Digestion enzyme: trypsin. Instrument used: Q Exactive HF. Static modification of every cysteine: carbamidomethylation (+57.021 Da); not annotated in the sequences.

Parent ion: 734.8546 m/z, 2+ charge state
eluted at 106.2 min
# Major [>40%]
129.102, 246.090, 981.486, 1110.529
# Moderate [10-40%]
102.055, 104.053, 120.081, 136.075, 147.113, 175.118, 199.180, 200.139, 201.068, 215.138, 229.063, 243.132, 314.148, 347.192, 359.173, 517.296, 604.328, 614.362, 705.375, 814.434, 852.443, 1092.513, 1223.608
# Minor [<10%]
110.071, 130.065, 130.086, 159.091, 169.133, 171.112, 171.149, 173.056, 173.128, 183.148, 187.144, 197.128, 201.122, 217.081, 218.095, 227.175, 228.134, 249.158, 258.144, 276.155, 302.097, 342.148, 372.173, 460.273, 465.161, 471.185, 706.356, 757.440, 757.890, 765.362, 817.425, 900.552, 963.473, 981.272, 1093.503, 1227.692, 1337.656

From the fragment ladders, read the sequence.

The precursor at m/z 734.8546, charge 2+, has a neutral mass of 1467.695 Da.

y ladder, read from the C-terminal end, beginning with water plus a proton (19.018):
y1 147.113: +128.095 = K
y2 276.155: +129.042 = E
y3 347.192: +71.037 = A
y4 460.273: +113.081 = L/I
y5 517.296: +57.023 = G
y6 604.328: +87.032 = S
y7 705.375: +101.047 = T
y8 852.443: +147.068 = F
y9 981.486: +129.043 = E
y10 1110.529: +129.043 = E
y11 1223.608: +113.079 = L/I
y12 1337.656: +114.048 = N
From the end of the y ladder to the whole peptide (MH+): 131.05 = M

Series: b; read from: N-terminus; start: a proton (1.007):
b2 246.090: +245.083 = a gap, perhaps M + N
b3 359.173: +113.083 = L/I

The peptide in the match is MNIEEFTSGLAEK, at 1467.692 Da by calculation. The steps do not tell L from I, so the letters chosen there are not shown by the ladders.

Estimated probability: 99%
Marked peaks: 147.113 is y1, 276.155 is y2, 347.192 is y3, 460.273 is y4, 517.296 is y5, 604.328 is y6, 705.375 is y7, 852.443 is y8, 981.486 is y9, 1110.529 is y10, 1223.608 is y11, 1337.656 is y12, 246.090 is b2, 359.173 is b3, 129.102 is y1-H2O, 130.086 is y1-NH3, 258.144 is y2-H2O, 963.473 is y9-H2O, 1092.513 is y10-H2O, 1093.503 is y10-NH3, 229.063 is b2-NH3, 342.148 is b3-NH3, 471.185 is b4-NH3, 218.095 is a2, 171.112 is int GL, 200.139 is int NI-CO, 215.138 is int IE-CO, 228.134 is int NI, 243.132 is int IE, 372.173 is int IEE, 102.055 is immonium E, 104.053 is immonium M, 120.081 is immonium F